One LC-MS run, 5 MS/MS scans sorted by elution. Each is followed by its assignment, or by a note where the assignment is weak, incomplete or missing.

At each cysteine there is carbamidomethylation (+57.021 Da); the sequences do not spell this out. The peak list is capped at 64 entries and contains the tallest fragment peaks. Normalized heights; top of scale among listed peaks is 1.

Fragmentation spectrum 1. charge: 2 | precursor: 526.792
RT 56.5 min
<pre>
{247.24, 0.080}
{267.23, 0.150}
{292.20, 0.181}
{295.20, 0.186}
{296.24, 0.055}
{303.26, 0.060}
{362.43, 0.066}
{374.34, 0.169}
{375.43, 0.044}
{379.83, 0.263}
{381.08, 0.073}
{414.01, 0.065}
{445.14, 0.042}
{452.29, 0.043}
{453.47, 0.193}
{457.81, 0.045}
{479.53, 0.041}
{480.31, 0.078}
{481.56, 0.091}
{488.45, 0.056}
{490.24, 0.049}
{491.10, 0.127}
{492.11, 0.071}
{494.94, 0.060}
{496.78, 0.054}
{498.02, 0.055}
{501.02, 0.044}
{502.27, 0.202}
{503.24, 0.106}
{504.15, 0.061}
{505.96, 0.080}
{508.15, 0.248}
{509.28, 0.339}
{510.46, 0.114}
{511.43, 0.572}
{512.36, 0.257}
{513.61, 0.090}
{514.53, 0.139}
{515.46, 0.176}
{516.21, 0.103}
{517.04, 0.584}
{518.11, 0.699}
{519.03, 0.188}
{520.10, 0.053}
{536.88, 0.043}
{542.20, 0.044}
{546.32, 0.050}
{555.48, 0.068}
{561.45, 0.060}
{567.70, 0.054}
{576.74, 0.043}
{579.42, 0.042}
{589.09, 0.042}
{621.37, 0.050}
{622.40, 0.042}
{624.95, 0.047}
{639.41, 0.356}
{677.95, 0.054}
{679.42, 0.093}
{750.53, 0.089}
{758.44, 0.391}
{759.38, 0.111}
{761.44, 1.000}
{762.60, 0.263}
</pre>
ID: VSVQTYLSR, probability 0.80
Fragment ions:
515.46: b5
518.11: precursor-H2O++
621.37: y5-H2O
639.41: y5

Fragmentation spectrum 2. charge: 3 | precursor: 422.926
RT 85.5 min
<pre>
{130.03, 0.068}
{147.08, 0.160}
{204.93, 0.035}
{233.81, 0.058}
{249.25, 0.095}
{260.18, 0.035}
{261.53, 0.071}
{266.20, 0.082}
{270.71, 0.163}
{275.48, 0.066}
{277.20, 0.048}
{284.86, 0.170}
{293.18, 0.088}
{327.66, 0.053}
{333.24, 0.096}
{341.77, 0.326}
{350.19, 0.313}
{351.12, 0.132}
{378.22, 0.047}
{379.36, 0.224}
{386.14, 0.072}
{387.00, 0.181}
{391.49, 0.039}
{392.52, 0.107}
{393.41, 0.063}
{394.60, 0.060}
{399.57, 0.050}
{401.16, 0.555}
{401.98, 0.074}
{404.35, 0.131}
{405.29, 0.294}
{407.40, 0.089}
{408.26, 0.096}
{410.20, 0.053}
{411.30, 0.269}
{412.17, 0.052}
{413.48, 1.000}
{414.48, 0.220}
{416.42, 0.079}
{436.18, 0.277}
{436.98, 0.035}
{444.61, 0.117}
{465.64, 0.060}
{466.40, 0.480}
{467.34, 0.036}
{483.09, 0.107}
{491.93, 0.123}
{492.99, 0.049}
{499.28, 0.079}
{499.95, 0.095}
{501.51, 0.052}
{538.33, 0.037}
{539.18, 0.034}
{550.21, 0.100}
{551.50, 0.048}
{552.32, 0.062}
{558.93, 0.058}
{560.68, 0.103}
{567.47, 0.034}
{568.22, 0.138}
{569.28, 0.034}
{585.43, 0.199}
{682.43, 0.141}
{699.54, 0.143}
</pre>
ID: KHLSGTRVIQK, probability 0.85
Fragment ions:
147.08: y1
249.25: b2-NH3 or y6+++
266.20: b2
379.36: b3
401.16: y7++
466.40: b4
467.34: b4 isotope
501.51: y9++

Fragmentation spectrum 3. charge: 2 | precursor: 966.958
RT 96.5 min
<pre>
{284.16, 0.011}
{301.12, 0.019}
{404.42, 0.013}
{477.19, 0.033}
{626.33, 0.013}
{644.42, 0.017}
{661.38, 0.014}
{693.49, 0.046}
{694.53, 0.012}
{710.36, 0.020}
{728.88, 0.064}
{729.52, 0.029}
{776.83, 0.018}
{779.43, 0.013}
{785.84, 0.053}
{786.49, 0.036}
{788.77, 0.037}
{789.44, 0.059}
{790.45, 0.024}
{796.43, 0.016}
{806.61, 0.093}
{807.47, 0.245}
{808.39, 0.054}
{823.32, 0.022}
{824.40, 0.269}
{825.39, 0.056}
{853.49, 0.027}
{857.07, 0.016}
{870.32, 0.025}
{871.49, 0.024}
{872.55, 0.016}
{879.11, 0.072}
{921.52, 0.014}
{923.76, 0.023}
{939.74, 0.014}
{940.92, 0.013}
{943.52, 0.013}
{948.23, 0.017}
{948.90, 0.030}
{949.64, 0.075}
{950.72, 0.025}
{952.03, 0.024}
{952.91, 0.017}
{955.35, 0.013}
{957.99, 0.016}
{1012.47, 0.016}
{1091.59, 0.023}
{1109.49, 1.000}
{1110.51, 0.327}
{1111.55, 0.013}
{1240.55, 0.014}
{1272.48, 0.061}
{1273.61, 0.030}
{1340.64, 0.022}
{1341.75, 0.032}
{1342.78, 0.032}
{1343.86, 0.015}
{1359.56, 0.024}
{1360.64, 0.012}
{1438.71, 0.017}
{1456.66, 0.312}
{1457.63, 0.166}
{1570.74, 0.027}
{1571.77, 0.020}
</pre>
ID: no confident match

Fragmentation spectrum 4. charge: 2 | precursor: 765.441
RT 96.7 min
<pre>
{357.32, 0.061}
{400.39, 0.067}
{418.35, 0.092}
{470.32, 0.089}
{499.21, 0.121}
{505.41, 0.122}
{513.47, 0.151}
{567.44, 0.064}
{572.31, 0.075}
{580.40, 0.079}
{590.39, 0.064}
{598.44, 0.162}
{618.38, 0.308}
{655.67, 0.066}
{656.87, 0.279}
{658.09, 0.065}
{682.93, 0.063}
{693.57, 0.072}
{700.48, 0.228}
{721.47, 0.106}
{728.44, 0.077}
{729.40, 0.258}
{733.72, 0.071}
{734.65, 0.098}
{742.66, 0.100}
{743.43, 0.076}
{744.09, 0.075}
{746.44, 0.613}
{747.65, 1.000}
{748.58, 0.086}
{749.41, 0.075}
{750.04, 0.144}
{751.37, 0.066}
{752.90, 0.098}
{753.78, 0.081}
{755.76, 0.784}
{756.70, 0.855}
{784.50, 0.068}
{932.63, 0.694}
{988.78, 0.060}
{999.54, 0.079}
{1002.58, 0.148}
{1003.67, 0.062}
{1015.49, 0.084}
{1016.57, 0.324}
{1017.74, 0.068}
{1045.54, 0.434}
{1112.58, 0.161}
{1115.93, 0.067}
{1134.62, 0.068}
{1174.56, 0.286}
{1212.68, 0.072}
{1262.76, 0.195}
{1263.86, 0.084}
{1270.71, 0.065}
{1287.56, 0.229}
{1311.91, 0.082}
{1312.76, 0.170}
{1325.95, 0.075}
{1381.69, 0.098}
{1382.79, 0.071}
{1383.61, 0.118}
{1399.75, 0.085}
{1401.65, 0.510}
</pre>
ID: KNLEIWQSLGTLK, probability 0.99
Fragment ions:
418.35: y4
580.40: b5-H2O
598.44: b5
618.38: y6
728.44: y7-H2O
729.40: y7-NH3
746.44: y7
756.70: precursor-H2O++
784.50: b6
932.63: y8
999.54: b8
1045.54: y9
1112.58: b9
1174.56: y10
1287.56: y11
1383.61: b12
1401.65: y12

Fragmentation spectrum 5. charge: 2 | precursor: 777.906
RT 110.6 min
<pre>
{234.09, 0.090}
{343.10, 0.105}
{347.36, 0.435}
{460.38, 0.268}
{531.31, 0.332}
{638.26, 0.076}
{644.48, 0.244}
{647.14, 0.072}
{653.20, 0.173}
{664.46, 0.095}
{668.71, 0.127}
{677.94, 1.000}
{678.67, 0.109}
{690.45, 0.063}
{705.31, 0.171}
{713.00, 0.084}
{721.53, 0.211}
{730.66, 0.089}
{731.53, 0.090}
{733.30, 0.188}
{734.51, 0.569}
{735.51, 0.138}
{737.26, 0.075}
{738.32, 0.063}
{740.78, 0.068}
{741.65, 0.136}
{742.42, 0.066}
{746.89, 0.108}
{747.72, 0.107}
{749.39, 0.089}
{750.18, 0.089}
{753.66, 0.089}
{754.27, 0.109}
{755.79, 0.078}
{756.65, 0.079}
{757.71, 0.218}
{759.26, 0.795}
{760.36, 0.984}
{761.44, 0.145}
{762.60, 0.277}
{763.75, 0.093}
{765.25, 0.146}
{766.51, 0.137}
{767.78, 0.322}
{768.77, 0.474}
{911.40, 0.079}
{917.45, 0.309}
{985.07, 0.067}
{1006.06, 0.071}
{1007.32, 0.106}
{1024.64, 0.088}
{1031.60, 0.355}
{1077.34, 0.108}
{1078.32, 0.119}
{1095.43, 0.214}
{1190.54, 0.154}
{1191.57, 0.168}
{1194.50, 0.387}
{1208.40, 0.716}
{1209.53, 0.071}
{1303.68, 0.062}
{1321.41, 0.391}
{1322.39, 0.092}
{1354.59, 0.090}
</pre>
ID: ISCYNCILAIISK, probability 0.99
Fragment ions:
234.09: y2
343.10: b3-H2O
347.36: y3
460.38: y4
531.31: y5
638.26: b5
644.48: y6
677.94: y11++
721.53: y12++
757.71: y7
768.77: precursor-H2O++
911.40: b7
917.45: y8
1007.32: b8-NH3
1024.64: b8
1031.60: y9
1077.34: b9-H2O
1078.32: b9-NH3
1095.43: b9
1190.54: b10-H2O
1191.57: b10-NH3
1194.50: y10
1208.40: b10
1209.53: b10 isotope
1303.68: b11-H2O
1321.41: b11
1322.39: b11 isotope
1354.59: y11

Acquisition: Sample species: Saccharomyces cerevisiae. Sample conditions: run type: fraction series; material: daughter cells; time: one synchronized cell cycle from virgin G1 cells; fraction: 22. Proteins were subjected to digestion with trypsin. Spectra from LTQ Orbitrap. Expect fragment mass errors of up to 0.5 m/z.